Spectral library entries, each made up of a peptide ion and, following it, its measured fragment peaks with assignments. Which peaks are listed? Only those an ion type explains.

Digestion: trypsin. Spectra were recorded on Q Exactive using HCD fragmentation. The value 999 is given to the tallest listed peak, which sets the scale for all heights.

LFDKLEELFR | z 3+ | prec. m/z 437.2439
102.055	48	E immonium
120.081	999	F immonium
158.093	34	y1-NH3
175.119	309	y1
233.165	567	a2
235.108	83	int(FD-CO)
243.133	21	int(LE)
244.129	239	b4-NH3^2
261.160	101	b2
263.103	51	int(FD)
305.161	20	y2-NH3
322.188	249	y2
357.212	102	int(DKL)
391.198	81	int(FDK)
435.271	290	y3
459.260	114	y7-NH3^2
467.772	598	y7^2
486.267	94	b4-H2O
504.282	183	b4
516.281	121	y8-H2O^2
525.285	641	y8^2
546.306	41	y4-H2O
564.316	419	y4
589.814	182	y9-H2O^2
598.819	978	y9^2
675.345	60	y5-H2O
693.357	841	y5
788.424	35	y6-H2O
806.440	972	y6
934.538	148	y7
1049.556	48	y8
ID confidence: confident

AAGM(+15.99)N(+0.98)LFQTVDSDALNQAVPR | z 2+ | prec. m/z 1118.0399
175.119	149	y1
200.103	97	b3
255.146	78	y2-NH3
272.172	999	y2
347.138	154	b4
371.240	190	y3
442.278	144	y4
444.155	58	b5-H2O
462.164	47	b5
511.251	149	b6-CH4SO
547.255	88	a6
570.337	126	y5
575.250	156	b6
658.321	72	b7-CH4SO
684.382	196	y6
722.319	106	b7
797.467	88	y7
832.364	46	b8-H2O
850.375	88	b8
868.504	154	y8
951.430	53	b9
983.526	81	y9
1047.006	61	y19^2
1070.560	218	y10
1086.035	56	precursor-CH4SO^2
1109.033	65	precursor-H2O^2
1185.587	465	y11
1284.656	292	y12
1385.704	445	y13
1495.753	61	y14-H2O
1496.735	130	y14-NH3
1513.762	284	y14
1660.833	419	y15
1773.919	52	y16
1888.943	115	y17
ID confidence: confident

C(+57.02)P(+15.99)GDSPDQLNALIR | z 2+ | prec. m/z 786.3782
175.119	277	y1
256.075	216	b2-H2O
274.085	79	b2
288.203	160	y2
341.145	65	int(PDQ)
357.140	78	int(GDSP)
401.287	133	y3
428.124	222	b4-H2O
472.326	135	y4
515.156	179	b5-H2O
520.299	220	y9^2
563.816	85	y10^2
586.369	275	y5
699.455	186	y6
777.372	71	precursor-H2O^2
827.512	190	y7
942.544	123	y8
1022.562	55	y9-NH3
1039.590	999	y9
1126.623	438	y10
1241.649	144	y11
1298.671	187	y12
ID confidence: fairly confident

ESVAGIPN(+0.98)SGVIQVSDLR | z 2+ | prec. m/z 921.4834
143.118	27	int(VA-CO)
171.113	29	int(VA)
175.119	46	y1
187.108	19	int(SV)
228.135	19	int(QV)
242.150	35	int(IQ)
288.203	138	y2
297.156	77	int(QVS-H2O)
298.138	60	b3-H2O
315.165	21	int(QVS)
316.150	38	b3
369.177	55	b4-H2O
387.188	25	b4
416.215	31	a5
426.198	172	b5-H2O
444.210	81	b5
490.260	30	y4
529.298	90	a6
539.283	112	b6-H2O
557.293	50	b6
589.328	22	y5
643.342	354	y12^2
717.388	28	y6
830.480	31	y7
986.566	26	y9
1073.596	110	y10
1267.666	60	y12-H2O
1285.676	999	y12
1455.782	43	y14
ID confidence: confident